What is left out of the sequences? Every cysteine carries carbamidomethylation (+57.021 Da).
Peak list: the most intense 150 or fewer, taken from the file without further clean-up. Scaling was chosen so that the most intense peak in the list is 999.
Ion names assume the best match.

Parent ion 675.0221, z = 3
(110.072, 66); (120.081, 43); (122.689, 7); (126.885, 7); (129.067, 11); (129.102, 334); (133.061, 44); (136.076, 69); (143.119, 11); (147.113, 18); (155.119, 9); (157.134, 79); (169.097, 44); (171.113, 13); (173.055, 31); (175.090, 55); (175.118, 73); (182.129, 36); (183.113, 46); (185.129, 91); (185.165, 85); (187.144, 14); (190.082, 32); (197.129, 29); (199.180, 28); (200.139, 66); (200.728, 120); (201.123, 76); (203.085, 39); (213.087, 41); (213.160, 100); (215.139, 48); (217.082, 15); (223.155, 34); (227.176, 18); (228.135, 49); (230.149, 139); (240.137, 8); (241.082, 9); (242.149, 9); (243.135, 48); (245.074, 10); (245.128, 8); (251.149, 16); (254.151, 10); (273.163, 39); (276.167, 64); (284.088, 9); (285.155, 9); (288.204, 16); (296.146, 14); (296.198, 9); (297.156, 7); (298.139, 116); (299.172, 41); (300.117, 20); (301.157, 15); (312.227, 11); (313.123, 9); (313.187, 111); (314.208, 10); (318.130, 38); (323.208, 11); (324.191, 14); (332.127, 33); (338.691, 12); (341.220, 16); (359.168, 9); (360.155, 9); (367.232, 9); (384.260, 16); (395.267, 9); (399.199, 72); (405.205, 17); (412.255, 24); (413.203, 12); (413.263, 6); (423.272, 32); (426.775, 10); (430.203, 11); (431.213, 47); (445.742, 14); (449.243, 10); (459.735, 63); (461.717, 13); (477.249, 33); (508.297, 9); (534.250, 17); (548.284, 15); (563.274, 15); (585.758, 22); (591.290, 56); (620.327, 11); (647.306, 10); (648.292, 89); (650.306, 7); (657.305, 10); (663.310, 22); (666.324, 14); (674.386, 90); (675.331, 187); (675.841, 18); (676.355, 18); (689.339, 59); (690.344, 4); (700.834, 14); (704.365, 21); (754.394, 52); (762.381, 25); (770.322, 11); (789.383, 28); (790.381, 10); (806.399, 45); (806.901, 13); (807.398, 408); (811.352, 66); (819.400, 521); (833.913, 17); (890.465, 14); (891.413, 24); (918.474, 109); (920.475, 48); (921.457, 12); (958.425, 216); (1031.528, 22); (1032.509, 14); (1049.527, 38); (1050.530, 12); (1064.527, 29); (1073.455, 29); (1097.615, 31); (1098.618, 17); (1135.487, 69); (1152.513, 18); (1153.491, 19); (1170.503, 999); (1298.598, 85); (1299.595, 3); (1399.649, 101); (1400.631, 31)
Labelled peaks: y1 +R = 175.118, y2 +T = 276.167, y3 +E = 405.205, y4 +E = 534.250, y5 +N = 648.292, y6 +Y = 811.352, y7 +F = 958.425, y8 +D = 1073.455, y9 +P = 1170.503, y9^2 = 585.758, y10 +K = 1298.598, y11 +T = 1399.649, y13^2 +LV = 806.399, b2 +LA = 185.129, b3 +Q = 313.187, b4 +V = 412.255, y9-NH3 = 1153.491, a2 = 157.134, a4 = 384.260, int LVT-H2O = 296.198, int AQV = 299.172, int VLV = 312.227, int LVT = 314.208, int QVL = 341.220, int PDF = 360.155, immonium F = 120.081, immonium Y = 136.076, y13^2 13C = 806.901, y10 13C = 1299.595
Interpretation: LAQVLVTKPDFYNEETR - 0.99
Formula: C91H143N23O29 | Matched intensity: 34% | Cleavages seen: 14 of 16

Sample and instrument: The sample was prepared from Apis mellifera. Nurse bee antennae homogenized in liquid nitrogen, urea/thiourea/CHAPS lysis, trypsin digestion, high pH reversed-phase fractionation into 7 fractions; nano-LC-MS/MS on Q Exactive HF with EASY-nLC 1200; label-free quantification in PEAKS. Digestion was done with trypsin.